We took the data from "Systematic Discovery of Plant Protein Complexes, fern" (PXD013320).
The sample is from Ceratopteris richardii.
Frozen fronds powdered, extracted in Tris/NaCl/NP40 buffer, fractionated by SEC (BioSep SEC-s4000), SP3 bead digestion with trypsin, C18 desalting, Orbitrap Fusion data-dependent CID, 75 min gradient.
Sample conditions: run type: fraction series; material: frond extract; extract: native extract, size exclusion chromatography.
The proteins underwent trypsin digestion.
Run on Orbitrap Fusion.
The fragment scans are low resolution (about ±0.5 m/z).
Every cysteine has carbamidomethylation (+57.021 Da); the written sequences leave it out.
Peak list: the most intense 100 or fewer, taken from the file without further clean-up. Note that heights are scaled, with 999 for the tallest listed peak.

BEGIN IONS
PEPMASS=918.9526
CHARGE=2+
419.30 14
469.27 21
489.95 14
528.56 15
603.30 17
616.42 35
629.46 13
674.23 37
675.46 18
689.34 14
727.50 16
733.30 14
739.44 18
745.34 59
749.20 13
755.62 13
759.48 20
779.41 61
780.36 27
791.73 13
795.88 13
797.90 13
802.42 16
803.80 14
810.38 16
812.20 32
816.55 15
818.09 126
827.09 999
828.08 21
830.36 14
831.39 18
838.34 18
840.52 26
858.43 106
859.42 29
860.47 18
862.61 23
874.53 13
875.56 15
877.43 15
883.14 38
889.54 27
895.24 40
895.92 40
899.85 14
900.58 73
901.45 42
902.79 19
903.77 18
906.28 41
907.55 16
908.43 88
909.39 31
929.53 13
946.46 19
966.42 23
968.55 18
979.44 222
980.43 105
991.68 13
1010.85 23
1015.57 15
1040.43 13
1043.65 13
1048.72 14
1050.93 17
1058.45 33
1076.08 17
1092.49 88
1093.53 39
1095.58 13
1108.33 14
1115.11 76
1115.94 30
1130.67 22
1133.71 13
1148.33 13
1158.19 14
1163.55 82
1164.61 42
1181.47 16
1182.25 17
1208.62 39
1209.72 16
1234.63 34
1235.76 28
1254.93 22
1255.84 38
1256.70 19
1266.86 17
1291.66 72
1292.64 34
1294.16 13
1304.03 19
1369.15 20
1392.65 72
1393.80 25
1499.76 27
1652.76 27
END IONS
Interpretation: LAPYTGAAIAEYFMYR
Certainty: secure, 99%
Next best: none found
Elemental formula: C87H125N19O23S
Cleavages seen: 13 of 15
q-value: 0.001
Cleavage: one end was not made by the enzyme
Residues whose order the peaks leave open: P3-Y4, Y15-R16
Ion assignments: y14^2+ 827.09, y7 979.44, y14-H2O^2+ 818.09, b9 858.43, y7 iso1 980.43, y8 1092.49, y6 908.43, y9 1163.55, y12 1392.65, y11 1291.66, y5 779.41, b8 745.34, y9 iso1 1164.61, y8 iso1 1093.53, b7 674.23, y4 616.42, y11 iso1 1292.64, y10 1234.63, b11 1058.45, y6 iso1 909.39, b9 iso1 859.42, y10 iso1 1235.76, b14 1499.76, y5 iso1 780.36, y14 1652.76, b9-H2O 840.52, y12 iso1 1393.80, y15^2+ 862.61, y3 469.27